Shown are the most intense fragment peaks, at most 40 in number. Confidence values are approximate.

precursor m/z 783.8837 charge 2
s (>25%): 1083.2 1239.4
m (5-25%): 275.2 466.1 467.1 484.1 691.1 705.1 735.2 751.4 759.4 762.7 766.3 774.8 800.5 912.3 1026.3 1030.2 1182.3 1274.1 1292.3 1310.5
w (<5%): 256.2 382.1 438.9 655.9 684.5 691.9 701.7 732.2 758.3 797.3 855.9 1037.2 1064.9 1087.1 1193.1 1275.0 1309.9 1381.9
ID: GQAAGVGNS[Formyl]IM[Oxidation]YVGAK - 0.90
Bonds covered: 11 of 15
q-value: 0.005
Order not shown by the fragments: G1-Q2, I10-M11, G14-K16
Peak labels: 275.2 y3; 466.1 b6-H2O; 467.1 b6-NH3; 484.1 b6; 691.1 y14++; 774.8 prec-H2O++; 797.3 y7; 912.3 y8; 1026.3 y9; 1030.2 b11; 1083.2 y10; 1182.3 y11; 1193.1 b12; 1239.4 y12; 1292.3 b13; 1310.5 y13

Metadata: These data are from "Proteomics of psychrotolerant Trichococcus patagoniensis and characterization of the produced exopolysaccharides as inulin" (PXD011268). Sample: Trichococcus patagoniensis. Sample conditions: strain: DSM 18806T; material: cells; treatment: growth at 30 °C; extract: French press lysate, in-gel tryptic digest; fraction: gel slice a. The peptides come from proteins digested with trypsin. Instrument = LTQ Orbitrap; fragmentation = CID. The fragment scans are low resolution (about ±0.5 m/z).